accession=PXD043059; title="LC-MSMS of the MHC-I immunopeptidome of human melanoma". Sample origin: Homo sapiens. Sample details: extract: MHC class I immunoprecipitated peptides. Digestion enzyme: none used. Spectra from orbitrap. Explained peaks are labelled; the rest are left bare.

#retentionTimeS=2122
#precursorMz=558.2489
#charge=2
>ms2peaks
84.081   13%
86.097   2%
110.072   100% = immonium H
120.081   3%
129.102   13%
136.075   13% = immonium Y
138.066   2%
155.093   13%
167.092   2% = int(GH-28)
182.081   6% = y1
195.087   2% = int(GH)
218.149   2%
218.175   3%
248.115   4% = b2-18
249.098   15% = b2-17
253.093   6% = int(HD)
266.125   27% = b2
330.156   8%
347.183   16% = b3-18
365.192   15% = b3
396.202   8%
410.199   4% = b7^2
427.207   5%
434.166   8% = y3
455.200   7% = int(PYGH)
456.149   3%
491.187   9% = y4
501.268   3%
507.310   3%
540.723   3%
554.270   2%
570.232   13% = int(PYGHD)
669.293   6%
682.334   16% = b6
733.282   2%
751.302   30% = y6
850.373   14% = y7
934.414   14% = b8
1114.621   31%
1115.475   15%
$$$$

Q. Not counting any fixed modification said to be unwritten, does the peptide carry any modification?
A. No, nothing to report.

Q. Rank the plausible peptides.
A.
#1 HQVPYGHDY - 99%

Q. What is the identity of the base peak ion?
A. The ion at m/z 110.072 is immonium H, corresponding to the immonium ion of histidine.

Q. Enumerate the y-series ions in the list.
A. y1, y3, y4, y6 and y7.

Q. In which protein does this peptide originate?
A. E3 ubiquitin ligase TRAF3IP2 (TRAF3IP2, O43734), residues 282 to 290.